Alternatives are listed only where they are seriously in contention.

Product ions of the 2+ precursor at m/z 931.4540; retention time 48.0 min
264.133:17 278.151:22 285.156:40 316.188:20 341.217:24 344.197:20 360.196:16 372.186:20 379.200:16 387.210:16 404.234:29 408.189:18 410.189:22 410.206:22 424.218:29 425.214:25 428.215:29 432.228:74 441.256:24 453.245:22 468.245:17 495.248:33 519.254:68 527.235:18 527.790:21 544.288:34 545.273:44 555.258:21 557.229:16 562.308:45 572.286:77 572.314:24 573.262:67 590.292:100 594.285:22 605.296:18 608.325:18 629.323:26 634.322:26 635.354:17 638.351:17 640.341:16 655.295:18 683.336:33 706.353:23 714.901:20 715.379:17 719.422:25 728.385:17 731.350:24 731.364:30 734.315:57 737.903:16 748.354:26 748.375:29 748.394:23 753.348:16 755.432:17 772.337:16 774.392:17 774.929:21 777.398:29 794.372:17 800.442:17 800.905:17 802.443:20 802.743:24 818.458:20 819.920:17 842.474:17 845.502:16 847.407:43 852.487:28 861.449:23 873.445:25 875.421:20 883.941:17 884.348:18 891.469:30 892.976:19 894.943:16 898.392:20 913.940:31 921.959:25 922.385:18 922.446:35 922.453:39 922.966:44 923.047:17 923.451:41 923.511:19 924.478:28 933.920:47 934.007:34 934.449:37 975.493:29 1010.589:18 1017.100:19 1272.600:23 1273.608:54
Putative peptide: GLNFSAPLSEYTSAYNK (firm)
Modified residues: none; Elemental formula: C84H124N20O28; Monoisotopic mass: 1860.8894 Da; Precursor error: +2.2 ppm; Share of listed intensity explained: 22%; Cleavages seen: 8 of 16; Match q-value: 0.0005; Protein match: DUF4251 domain-containing protein (CE91St7_06870, A0A076J2T9); Protein positions: 96-112; Neutral mass: 1860.893 Da; Stretches of unproven order: G1-N3, P7-L8, S9-Y11, T12-S13, Y15-K17
Peak labels: 285.156 = b3 | 424.218 = y3 | 432.228 = b4 | 495.248 = y4 | 519.254 = b5 | 572.286 = b6-H2O | 573.262 = b6-NH3 | 590.292 = b6 | 683.336 = y6 | 800.442 = b8 | 922.446 = precursor-H2O++ | 1272.600 = y11

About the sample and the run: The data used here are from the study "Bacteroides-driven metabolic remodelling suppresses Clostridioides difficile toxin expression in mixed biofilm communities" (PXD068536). The sample originates from Phocaeicola dorei CL02T00C15. Biofilms in SAB+ medium under anaerobic conditions; tryptic digestion; label-free nanoLC (C18 PepSep) coupled to timsTOF Pro in DDA-PASEF mode. Conditions of this sample: strain: CL02T00C15; medium: SAB+ broth. Proteins were proteolysed with trypsin. Tandem mass spectra were obtained on timsTOF Pro.